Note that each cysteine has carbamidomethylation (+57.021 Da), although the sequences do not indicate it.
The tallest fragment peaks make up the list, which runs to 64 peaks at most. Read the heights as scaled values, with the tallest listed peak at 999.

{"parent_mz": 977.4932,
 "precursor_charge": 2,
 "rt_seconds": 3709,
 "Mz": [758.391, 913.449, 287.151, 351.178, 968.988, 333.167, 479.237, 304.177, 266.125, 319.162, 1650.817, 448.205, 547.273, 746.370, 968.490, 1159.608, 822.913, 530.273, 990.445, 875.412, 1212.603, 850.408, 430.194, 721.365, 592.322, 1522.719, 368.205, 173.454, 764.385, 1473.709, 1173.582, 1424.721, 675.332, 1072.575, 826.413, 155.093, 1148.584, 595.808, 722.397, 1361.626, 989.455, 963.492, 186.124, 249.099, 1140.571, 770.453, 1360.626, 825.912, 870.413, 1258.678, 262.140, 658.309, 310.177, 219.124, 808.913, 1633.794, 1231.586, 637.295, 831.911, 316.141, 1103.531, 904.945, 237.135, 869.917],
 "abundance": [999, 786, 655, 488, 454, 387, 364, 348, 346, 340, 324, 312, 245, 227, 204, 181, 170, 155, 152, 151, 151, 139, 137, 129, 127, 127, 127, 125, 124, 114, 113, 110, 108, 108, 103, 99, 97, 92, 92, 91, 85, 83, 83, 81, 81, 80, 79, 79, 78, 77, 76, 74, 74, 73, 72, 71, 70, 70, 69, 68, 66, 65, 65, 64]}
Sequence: FRPEGNIYGRPIDEYK, 90%
Precursor error: -1.3 ppm; Share of listed intensity explained: 39%; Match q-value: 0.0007; Species: Fusobacterium nucleatum; Neutral mass: 1952.972 Da
Assigned peaks:
287.15,b2-NH3
304.18,b2
310.18,y2
530.27,b4
595.81,b10(2+)
746.37,y6-H2O
758.39,b13(2+)
764.39,y6
822.91,b14(2+)
825.91,y14(2+)
826.41,y14(2+) isotope
968.49,p-H2O(2+)
968.99,p-NH3(2+)
1140.57,y9
1173.58,b10-NH3
1424.72,y12
1633.79,y14-NH3
1650.82,y14
Likely also present: NVHQLEELNEAQVEGDK, 2+, precursor 976.47. Ions: y2 262.14, y3 319.16, b3 351.18, y4 448.21, b4 479.24, y5 547.27, b5 592.32, y6 675.33, b6 721.37, b7 850.41, y8 875.41, b8 963.49, y9 989.46, y11 1231.59, y12 1360.63, y13 1473.71

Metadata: The sample under study is from Fusobacterium nucleatum subsp. nucleatum ATCC 23726. The study maps transcript 5' and 3' ends in Fusobacterium nucleatum and characterises FoxJ, a sigma E-dependent small RNA. Proteomics compared cells overexpressing FoxJ from a plasmid with empty-plasmid controls, by analysis of an excised SDS gel band and by label-free total proteome analysis. Sample details: strain: ATCC 23726; material: cells; genome: NZ_CP028109.1. Enzymatic digestion was performed using trypsin. Acquisition details: instrument Orbitrap Fusion, fragmentation HCD.